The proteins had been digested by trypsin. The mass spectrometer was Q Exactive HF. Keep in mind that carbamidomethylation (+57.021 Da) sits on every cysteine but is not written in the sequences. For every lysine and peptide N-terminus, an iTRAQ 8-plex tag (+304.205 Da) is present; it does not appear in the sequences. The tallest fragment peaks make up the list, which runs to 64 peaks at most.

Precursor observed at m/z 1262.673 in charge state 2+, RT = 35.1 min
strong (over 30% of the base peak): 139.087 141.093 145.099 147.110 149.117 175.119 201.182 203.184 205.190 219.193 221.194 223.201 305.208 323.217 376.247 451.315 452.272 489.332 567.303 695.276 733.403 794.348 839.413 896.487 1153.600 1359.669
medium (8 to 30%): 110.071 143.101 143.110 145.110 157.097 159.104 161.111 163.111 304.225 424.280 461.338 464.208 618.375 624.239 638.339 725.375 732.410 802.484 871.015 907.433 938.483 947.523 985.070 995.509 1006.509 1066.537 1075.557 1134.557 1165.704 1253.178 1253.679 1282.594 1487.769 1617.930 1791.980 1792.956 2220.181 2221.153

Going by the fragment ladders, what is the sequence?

The precursor, m/z 1262.673 with charge state 2+, has neutral mass 2523.331 Da.

y ions, from the C-terminus, starting at water plus a proton (19.018):
y1 175.119: +156.101 = R
y? 464.208: +289.089 = tentatively C(+57.02) + E, order unknown
y? 624.239: +160.031 = C(+57.02)
y? 695.276: +71.037 = A
y? 794.348: +99.072 = V
y? 907.433: +113.085 = L/I
y? 1006.509: +99.076 = V
y? 1134.557: +128.048 = Q
y? 1359.669: +225.112 = tentatively P + Q, order unknown
y? 1791.980: +432.311 = K(+304.21)
Last y ion to MH+: 732.36 = a gap of unknown composition

b ladder as read from the N-terminus, with a proton (1.007) as the base:
b1 376.247: +375.240 = A with the terminal +304.21
b2 489.332: +113.085 = L/I
b3 618.375: +129.043 = E
b4 733.403: +115.028 = D
b5 1165.704: +432.301 = K(+304.21)
b? 1617.930: +452.226 = a gap of unknown composition

From these steps alone: ALEDK[gap 225.112]QVLVAC[gap 289.089]R. Leu and Ile weigh the same, so both are written L.

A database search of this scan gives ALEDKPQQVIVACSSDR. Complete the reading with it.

- PQ: calculated 225.111, observed 225.112
- SSD: calculated 289.091, observed 289.089
Whole peptide: calculated 2523.358 Da, measured 2523.331.

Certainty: 90%
Ions assigned: 175.119 is y1+, 464.208 is y4+, 624.239 is y5+, 695.276 is y6+, 794.348 is y7+, 907.433 is y8+, 1006.509 is y9+, 1134.557 is y10+, 1359.669 is y12+, 1791.980 is y13+, 896.487 is y13++, 376.247 is b1+, 489.332 is b2+, 618.375 is b3+, 733.403 is b4+, 1165.704 is b5+, 1617.930 is b9+, 461.338 is a2+, 1253.679 is p-H2O++